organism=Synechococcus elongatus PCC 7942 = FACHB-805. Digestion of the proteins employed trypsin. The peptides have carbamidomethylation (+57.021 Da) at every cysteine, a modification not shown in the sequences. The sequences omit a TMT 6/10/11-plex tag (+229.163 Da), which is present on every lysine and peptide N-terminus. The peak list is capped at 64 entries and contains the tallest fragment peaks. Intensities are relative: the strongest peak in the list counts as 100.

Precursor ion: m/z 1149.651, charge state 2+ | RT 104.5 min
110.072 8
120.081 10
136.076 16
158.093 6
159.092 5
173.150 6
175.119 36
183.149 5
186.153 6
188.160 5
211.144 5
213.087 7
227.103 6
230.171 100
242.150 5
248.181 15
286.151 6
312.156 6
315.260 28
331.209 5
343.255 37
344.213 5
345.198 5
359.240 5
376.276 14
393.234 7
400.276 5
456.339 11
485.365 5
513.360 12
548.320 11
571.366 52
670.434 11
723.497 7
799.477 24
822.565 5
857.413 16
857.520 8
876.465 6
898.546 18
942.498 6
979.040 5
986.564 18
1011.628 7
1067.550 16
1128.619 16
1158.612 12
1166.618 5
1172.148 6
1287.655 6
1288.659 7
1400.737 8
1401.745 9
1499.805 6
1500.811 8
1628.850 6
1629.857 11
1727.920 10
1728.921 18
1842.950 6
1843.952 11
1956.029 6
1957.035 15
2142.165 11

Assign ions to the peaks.
175.119 y1 +R, 857.520 y7, 986.564 y8 +E, 1158.612 y10 +GD, 1287.655 y11 +E, 1400.737 y12 +I, 1499.805 y13 +V, 1628.850 y14 +E, 1727.920 y15 +V, 1842.950 y16 +D, 1956.029 y17 +L, 343.255 b1 +I, 456.339 b2 +L, 571.366 b3 +D, 670.434 b4 +V, 799.477 b5 +E, 898.546 b6 +V, 1011.628 b7 +I, 158.093 y1-NH3, 286.151 y2-NH3, 315.260 a1, 242.150 internal LQ, 230.171 cleaved tag, 1288.659 y11 M+1, 1401.745 y12 M+1, 1500.811 y13 M+1, 1629.857 y14 M+1, 1728.921 y15 M+1, 1843.952 y16 M+1

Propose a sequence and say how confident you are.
{"ILDVEVIEGDELQSLLQR": "90%"}
Likely co-fragmented peptide: LGIPIVAM(+15.99)LDTNCDPDVVDVPIPGNDDAIR, charge 3, m/z 1150.60; its peaks: 359.240 y3, 400.276 b2, 513.360 b3, 723.497 b5, 822.565 b6, 857.413 y8, 1067.550 y10, 1166.618 y11